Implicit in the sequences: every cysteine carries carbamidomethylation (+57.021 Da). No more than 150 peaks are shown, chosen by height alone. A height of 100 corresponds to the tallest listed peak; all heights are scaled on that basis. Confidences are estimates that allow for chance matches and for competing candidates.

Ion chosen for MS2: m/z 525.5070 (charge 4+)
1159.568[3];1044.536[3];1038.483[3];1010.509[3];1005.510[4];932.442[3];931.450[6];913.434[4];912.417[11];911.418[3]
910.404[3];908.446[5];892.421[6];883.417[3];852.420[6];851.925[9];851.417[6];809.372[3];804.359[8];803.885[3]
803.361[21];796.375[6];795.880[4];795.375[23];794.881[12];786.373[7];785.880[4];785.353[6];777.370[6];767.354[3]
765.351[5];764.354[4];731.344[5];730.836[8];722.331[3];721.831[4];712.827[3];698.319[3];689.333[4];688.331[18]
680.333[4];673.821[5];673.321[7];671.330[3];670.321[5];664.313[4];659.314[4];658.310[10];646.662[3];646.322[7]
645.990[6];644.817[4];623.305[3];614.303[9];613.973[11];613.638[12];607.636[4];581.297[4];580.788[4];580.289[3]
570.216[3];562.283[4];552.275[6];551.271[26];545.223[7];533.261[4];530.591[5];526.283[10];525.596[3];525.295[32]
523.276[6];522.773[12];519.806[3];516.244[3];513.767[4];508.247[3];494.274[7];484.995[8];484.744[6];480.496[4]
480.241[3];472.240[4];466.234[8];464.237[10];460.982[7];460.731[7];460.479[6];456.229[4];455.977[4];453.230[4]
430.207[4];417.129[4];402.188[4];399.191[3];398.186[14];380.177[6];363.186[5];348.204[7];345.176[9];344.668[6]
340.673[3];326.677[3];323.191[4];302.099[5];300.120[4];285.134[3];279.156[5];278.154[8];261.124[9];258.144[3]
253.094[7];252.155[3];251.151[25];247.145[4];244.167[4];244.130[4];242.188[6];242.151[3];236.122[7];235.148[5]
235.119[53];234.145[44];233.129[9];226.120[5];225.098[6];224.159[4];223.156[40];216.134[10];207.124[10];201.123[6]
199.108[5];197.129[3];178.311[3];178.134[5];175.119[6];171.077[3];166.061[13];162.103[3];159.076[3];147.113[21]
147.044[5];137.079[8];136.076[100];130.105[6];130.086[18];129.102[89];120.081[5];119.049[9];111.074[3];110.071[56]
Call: YPHIKDGEDLKDHSTESK
Chance of being right: 99%
Alternative assignments: none in contention
Error: +1.0 ppm
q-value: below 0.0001
Protein: LIM domain and actin-binding protein 1 (LIMA1, Q9UHB6)
Neutral mass: 2097.999 Da
Peak annotations: imm H = 110.07 | imm H M+1 = 111.07 | y1-18 = 129.10 | y1-17 = 130.09 | y1-18 M+1 = 130.11 | imm Y = 136.08 | imm Y M+1 = 137.08 | y1 = 147.11 | internal-PH-28 = 207.12 | y2-18 = 216.13 | internal-HI-28 = 223.16 | internal-HI-28 M+1 = 224.16 | internal-HS = 225.10 | a2 = 233.13 | y2 = 234.15 | internal-PH = 235.12 | y2 M+1 = 235.15 | internal-PH M+1 = 236.12 | internal-IK = 242.19 | internal-KD = 244.13 | internal-HI = 251.15 | internal-HI M+1 = 252.16 | internal-DH = 253.09 | b2 = 261.12 | internal-DGE = 302.10 | y6(2+) = 344.67 | y3-18 = 345.18 | internal-PHI = 348.20 | y3 = 363.19 | b3-18 = 380.18 | b3 = 398.19 | b3 M+1 = 399.19 | y7(2+) = 402.19 | internal-DGED = 417.13 | y11(3+) = 430.21 | y16(4+) = 460.48 | y16(4+) M+1 = 460.73 | y16(4+) M+2 = 460.98 | y4 = 464.24 | y8(2+) = 466.23 | internal-DLKD = 472.24 | y17(4+) = 484.74 | y17(4+) M+1 = 485.00 | internal-HIKD = 494.27 | y9-18(2+) = 513.77 | y9(2+) = 522.77 | y9(2+) M+1 = 523.28 | y5-18 = 533.26 | y5 = 551.27 | y5 M+1 = 552.28 | y10(2+) = 580.29 | y10(2+) M+1 = 580.79 | y16(3+) = 613.64 | y16(3+) M+1 = 613.97 | y16(3+) M+2 = 614.30 | y11(2+) = 644.82 | y17(3+) = 645.99 | y17(3+) M+1 = 646.32 | y17(3+) M+2 = 646.66 | y12-18(2+) = 664.31 | y6-18 = 670.32 | y6-18 M+1 = 671.33 | y12(2+) = 673.32 | y12(2+) M+1 = 673.82 | y6 = 688.33 | y6 M+1 = 689.33 | y13-18(2+) = 721.83 | y13-18(2+) M+1 = 722.33 | y13(2+) = 730.84 | y13(2+) M+1 = 731.34 | y7-18 = 785.35 | y14-18(2+) = 785.88 | y14-17(2+) = 786.37 | y14(2+) = 794.88 | y7 = 803.36 | y7 M+1 = 804.36 | y15(2+) = 851.42 | y15(2+) M+1 = 851.93 | y15(2+) M+2 = 852.42 | y8-18 = 913.43 | y8 = 931.45 | y9 = 1044.54 | y10 = 1159.57

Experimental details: Organism of origin: Homo sapiens. Conditions of this sample: strain: HEK293T; material: cells; genotype: control vector; treatment: control (empty vector); extract: anti-Flag immunoprecipitation. Digestion of the proteins employed trypsin. The instrument was Orbitrap Fusion Lumos, and the fragmentation method was HCD.